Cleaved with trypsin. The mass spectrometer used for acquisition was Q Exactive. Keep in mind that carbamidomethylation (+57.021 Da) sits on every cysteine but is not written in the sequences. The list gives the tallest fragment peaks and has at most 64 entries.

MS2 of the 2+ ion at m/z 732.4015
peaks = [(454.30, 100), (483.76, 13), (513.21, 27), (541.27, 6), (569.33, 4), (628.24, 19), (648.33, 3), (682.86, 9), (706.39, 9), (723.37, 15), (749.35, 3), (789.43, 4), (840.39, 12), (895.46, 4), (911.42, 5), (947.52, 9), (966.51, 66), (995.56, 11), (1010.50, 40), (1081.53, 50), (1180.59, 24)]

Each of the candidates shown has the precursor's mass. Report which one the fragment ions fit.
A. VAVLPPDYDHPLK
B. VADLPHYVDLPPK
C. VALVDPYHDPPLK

Best fit: C

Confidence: confident
Peak assignments:
* 454.30 = y4
* 966.51 = y8
* 1081.53 = y9
* 1010.50 = b9
* 513.21 = internal DPYH
* 1180.59 = y10
* 483.76 = y8²⁺
* 706.39 = y6
* 682.86 = y12²⁺
* 541.27 = y9²⁺
* 569.33 = y5
* 895.46 = b8